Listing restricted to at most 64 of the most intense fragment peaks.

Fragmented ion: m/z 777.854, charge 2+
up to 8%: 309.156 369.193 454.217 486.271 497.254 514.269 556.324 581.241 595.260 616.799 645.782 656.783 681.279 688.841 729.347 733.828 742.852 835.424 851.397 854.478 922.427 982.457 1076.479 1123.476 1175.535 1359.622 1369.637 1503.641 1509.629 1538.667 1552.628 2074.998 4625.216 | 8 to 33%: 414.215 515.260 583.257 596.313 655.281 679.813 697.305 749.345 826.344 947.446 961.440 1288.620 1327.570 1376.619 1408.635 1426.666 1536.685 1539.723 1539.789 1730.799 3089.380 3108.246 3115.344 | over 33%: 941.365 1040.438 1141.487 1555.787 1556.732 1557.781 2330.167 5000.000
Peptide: GAVWTVDENEFC(cam)K
ID confidence: confident
Runners-up: none in contention
PTMs: carbamidomethylation on C12 | Bond coverage: 9 of 12 | Observed mass: 1553.693 Da | Residues the ladder does not order: A2-V3, F11-K13
Marked peaks: b4 414.215, y3 454.217, internal VWTV 486.271, b5-H2O 497.254, b5 515.260, y4 583.257, b6-H2O 596.313, y10-H2O++ 655.281, y5 697.305, b7 729.347, y12++ 749.345, y6 826.344, y7 941.365, y8 1040.438, y9-H2O 1123.476, y9 1141.487, y10 1327.570, y11-H2O 1408.635

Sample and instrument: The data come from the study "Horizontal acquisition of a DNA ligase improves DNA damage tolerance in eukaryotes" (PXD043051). The material is from Adineta vaga. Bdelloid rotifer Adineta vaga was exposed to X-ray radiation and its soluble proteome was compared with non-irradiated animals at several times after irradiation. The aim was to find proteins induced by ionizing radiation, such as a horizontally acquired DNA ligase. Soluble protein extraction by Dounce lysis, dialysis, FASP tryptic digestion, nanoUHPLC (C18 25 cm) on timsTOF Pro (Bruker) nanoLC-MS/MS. Conditions of this sample: material: whole animal soluble protein extract. Peptides were produced with trypsin as the protease. Tandem mass spectra were obtained on timsTOF Pro.